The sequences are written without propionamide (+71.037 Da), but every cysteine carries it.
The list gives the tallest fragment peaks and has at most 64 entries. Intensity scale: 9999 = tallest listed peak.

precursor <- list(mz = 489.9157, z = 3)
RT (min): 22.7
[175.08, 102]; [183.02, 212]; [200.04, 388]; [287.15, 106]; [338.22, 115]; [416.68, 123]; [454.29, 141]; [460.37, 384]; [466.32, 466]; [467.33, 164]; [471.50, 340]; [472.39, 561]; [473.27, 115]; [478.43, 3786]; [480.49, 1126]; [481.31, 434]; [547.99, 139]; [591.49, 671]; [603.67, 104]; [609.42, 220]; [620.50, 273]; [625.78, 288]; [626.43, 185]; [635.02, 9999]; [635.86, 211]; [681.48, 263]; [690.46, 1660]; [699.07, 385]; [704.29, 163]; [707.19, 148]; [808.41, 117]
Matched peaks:
ion	m/z
y6	704.29
y10^2+	591.49
y11^2+	635.02
y12^2+	699.07
b2	200.04
y11-H2O^2+	625.78
b2-NH3	183.02
Match: AQSSYVKDAEIEK (very strong)
Monoisotopic mass: 1466.7253 Da; Precursor mass error: -0.0 ppm; Matched intensity: 52%; Measured neutral mass: 1466.725 Da

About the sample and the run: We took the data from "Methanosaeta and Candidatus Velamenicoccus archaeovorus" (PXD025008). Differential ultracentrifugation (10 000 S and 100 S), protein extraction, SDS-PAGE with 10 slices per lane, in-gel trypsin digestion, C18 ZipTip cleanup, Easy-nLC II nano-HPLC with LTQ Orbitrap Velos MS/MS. Sample conditions: run type: fraction series; organism: Methanosaeta and Candidatus Velamenicoccus archaeovorus (enrichment culture); material: cells; medium: methanogenic medium with limonene as carbon source; extract: 10 000 S pellet (10kS cells); fraction: gel slice 04. Enzyme: trypsin. Fragmentation by CID; spectra measured on LTQ Orbitrap Velos. Fragment tolerance: 0.5 m/z.